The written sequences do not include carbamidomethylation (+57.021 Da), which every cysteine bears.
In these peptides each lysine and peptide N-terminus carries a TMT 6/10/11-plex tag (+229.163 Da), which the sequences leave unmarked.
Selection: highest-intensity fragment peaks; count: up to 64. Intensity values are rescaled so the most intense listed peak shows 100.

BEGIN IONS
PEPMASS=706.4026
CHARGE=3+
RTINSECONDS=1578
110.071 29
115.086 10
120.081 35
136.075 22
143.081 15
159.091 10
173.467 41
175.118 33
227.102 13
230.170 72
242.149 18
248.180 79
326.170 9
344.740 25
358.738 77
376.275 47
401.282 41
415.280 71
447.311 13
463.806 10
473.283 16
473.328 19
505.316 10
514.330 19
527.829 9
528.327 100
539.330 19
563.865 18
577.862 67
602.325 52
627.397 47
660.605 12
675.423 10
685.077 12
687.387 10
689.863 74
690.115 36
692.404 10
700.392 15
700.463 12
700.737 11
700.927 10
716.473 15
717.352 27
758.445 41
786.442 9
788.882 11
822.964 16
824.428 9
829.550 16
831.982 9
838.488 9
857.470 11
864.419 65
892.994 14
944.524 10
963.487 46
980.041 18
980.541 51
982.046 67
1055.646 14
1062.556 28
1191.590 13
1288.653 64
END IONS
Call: KELPEVVFDEQLGR [almost certain, 99%]
Chemical formula: C90[13C]8H159N21[15N]2O28
Theoretical neutral mass: 2116.1934 Da
Mass error: -3.5 ppm
Matched intensity: 54%
Bonds covered: 10 of 13
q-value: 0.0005
Protein match: tRNA (guanine(26)-N(2))-dimethyltransferase (CTHT_0038300, G0S8J4)
Observed mass: 2116.186 Da
Labelled peaks: 528.327 b5++; 358.738 b2++; 230.170 whole tag; 415.280 b3++; 577.862 b6++; 864.419 y7; 1288.653 y11; 602.325 y5; 627.397 b7++; 963.487 y8; 758.445 b9++; 120.081 immonium F; 175.118 y1; 1062.556 y9; 717.352 y6; 242.149 int. QL; 829.550 b3; 473.283 y4; 822.964 b10++; 716.473 b2; 1055.646 b5; 227.102 int. PE; 1191.590 y10; 700.927 b8++; 463.806 b4++; 326.170 int. PEV

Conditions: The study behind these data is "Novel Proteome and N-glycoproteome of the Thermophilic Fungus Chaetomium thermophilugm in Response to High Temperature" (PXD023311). Sample organism: Thermochaetoides thermophila. Experimental condition: strain: CGMCC 3.17990; material: mycelium; medium: CCM medium; time: 3 days growth; temperature: 30, 50 and 55 °C mixed in one TMT set; fraction: 16. Proteolysis was carried out with trypsin. Setup: Q Exactive Plus, HCD.